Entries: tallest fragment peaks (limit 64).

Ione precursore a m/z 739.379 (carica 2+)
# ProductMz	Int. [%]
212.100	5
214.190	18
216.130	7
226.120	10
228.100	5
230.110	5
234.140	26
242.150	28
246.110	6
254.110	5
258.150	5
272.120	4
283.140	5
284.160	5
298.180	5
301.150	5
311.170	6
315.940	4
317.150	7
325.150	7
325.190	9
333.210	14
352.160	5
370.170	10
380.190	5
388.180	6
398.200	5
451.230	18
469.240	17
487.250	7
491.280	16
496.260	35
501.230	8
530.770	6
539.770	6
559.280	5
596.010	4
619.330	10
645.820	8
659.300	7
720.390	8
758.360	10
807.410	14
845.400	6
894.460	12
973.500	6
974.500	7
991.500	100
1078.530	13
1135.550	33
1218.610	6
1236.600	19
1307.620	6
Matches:
1. VAATGSPSSTQSAVSK [99%]
Modified residues: none
Theoretical neutral mass: 1476.7420 Da
Explained intensity: 76%
Backbone bonds with an ion: 12 of 15
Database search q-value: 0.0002
Protein's organism: Rattus norvegicus
Cleavage: one end was not made by the enzyme
Order taken from the database: V1-A2, S12-A13, S15-K16
Assignments: {"234.140": "y2", "333.210": "y3", "491.280": "y5", "619.330": "y6", "720.390": "y7", "807.410": "y8", "894.460": "y9", "991.500": "y10", "496.260": "y10²⁺", "1078.530": "y11", "539.770": "y11²⁺", "1135.550": "y12", "1236.600": "y13", "1307.620": "y14", "242.150": "b3", "487.250": "b6", "758.360": "b9", "216.130": "y2-H2O", "973.500": "y10-H2O", "530.770": "y11-H2O²⁺", "559.280": "y12-H2O²⁺", "1218.610": "y13-H2O", "645.820": "y14-NH3²⁺", "325.190": "b4-H2O", "469.240": "b6-H2O", "212.100": "int. TQ-H2O", "230.110": "int. TQ", "254.110": "int. SPS-H2O", "272.120": "int. SPS", "301.150": "int. AATG", "388.180": "int. TQSA", "501.230": "int. PSSTQ", "974.500": "y10-H2O M+1"}

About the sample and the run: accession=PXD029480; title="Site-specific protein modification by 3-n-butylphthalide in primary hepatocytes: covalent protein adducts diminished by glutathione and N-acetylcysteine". The specimen is from Rattus norvegicus. Digestion enzyme: trypsin. Acquisition was done on Q Exactive HF-X.